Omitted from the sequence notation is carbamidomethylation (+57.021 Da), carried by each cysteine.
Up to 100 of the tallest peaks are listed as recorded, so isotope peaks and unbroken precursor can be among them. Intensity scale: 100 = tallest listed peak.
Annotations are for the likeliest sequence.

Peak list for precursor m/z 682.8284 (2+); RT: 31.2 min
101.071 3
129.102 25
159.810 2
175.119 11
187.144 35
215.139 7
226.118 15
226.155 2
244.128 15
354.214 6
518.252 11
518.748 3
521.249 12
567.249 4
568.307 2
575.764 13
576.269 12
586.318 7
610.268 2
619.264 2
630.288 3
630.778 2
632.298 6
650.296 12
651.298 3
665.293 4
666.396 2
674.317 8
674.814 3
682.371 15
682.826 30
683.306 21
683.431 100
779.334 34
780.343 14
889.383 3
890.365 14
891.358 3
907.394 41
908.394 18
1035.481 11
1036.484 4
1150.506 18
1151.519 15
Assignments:
  101.071 immonium Q
  175.119 y1
  187.144 a2
  215.139 b2
  244.128 internal DK
  518.252 y8^2+
  518.748 y8^2+ isotope
  521.249 y4
  567.249 y9-NH3^2+
  568.307 b5-H2O
  575.764 y9^2+
  576.269 y9^2+ isotope
  586.318 b5
  632.298 y10^2+
  650.296 y5
  651.298 y5 isotope
  674.317 prec-NH3^2+
  674.814 prec-NH3^2+ isotope
  682.826 prec^2+
  779.334 y6
  780.343 y6 isotope
  889.383 y7-H2O
  890.365 y7-NH3
  907.394 y7
  908.394 y7 isotope
  1035.481 y8
  1036.484 y8 isotope
  1150.506 y9
  1151.519 y9 isotope
Proposed peptide: TLDKQEESCVR
Assignment confidence: 0.99
Formula: C54H93N17O22S; Calculated monoisotopic mass: 1363.6402 Da; Intensity explained: 64%; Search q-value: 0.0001; Observed mass: 1363.642 Da; Order not fixed by the main ion series: S8-V10

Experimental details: Digestion of the proteins employed trypsin. Mass spectrometer: Q Exactive.